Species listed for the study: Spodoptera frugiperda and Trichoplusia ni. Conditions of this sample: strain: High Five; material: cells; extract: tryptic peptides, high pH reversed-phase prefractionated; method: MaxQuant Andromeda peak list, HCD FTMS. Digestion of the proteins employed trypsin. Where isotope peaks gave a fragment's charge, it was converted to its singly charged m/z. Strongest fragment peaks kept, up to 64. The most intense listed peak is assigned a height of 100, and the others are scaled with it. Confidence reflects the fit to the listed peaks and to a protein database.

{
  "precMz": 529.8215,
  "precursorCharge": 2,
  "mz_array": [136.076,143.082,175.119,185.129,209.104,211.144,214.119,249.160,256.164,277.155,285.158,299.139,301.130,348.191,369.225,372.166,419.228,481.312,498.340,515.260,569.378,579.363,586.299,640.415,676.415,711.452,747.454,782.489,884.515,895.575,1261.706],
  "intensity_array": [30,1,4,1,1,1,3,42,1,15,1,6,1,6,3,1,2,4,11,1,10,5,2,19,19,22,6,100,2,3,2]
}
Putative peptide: YIAAAAPLLR - 99%
PTMs: none; Chemical formula: C50H83N13O12; Theoretical neutral mass: 1057.6284 Da; Precursor mass error: +0.0 ppm; Cleavages seen: 7 of 9; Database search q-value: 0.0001
Annotation:
y8: 782.489
a2: 249.160
imm Y: 136.076
y7: 711.452
y6: 640.415
b2: 277.155
y4: 498.340
y5: 569.378
b3: 348.191
y4-NH3: 481.312
y1: 175.119
y9: 895.575
int AAA: 214.119
b4: 419.228
int AAAA: 285.158
int IAA: 256.164
int PL: 211.144
int IA: 185.129
int AA: 143.082